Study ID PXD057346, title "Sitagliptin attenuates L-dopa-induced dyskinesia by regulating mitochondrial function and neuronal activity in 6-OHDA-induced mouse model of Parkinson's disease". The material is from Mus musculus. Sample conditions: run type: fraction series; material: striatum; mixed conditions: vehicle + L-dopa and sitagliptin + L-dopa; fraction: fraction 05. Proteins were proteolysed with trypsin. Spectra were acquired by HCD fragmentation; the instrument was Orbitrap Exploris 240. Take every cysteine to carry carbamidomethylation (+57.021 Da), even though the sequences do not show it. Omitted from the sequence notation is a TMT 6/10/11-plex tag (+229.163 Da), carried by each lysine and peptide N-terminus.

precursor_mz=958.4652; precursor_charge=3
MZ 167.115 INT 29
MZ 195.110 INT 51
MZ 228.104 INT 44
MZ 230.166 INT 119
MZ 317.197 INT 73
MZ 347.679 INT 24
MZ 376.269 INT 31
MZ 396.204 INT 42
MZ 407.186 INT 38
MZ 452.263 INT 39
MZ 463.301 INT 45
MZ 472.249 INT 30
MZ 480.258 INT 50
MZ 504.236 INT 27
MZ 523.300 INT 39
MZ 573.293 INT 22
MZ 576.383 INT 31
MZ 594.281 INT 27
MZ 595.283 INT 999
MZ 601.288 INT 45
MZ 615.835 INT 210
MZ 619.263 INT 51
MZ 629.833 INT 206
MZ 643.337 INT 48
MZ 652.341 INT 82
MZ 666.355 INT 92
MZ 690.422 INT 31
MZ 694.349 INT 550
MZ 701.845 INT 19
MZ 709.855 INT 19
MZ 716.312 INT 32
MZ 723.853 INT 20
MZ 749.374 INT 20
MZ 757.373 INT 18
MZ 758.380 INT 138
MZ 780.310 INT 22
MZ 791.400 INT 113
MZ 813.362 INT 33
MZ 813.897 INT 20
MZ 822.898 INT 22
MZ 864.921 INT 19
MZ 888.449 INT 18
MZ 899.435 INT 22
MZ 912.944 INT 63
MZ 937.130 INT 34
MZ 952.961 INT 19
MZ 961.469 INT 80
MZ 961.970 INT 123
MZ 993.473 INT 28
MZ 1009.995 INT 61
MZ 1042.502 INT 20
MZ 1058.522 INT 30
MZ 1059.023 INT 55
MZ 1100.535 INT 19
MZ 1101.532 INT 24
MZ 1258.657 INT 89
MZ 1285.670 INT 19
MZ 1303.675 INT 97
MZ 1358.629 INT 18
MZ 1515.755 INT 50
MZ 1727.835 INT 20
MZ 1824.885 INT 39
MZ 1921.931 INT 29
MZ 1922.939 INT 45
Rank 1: SYDVPPPPM[Oxidation]EPDHPFYS[Dehydrated]NISK
Estimated confidence: more likely than not
What each peak is: 167.115 -> PP-CO internal | 195.110 -> PP internal | 230.166 -> tag ion | 317.197 -> b1+ | 376.269 -> y1+ | 452.263 -> a2+ | 463.301 -> y2+ | 480.258 -> b2+ | 576.383 -> y3+ | 595.283 -> b3+ | 643.337 -> y9-H2O++ | 652.341 -> y9++ | 666.355 -> a4+ | 690.422 -> y4+ | 694.349 -> b4+ | 709.855 -> y10++ | 749.374 -> y11-H2O++ | 758.380 -> y11++ | 791.400 -> b5+ | 813.897 -> y12-H2O++ | 822.898 -> y12++ | 888.449 -> b6+ | 937.130 -> prec-CH4SO+++ | 961.469 -> y15-CH4SO++ | 961.970 -> y15-CH4SO++ 13C | 993.473 -> y15++ | 1285.670 -> y9-H2O+ | 1303.675 -> y9+ | 1358.629 -> b10+ | 1515.755 -> y11+ | 1727.835 -> y13-CH4SO+ | 1824.885 -> y14-CH4SO+ | 1921.931 -> y15-CH4SO+ | 1922.939 -> y15-CH4SO+ 13C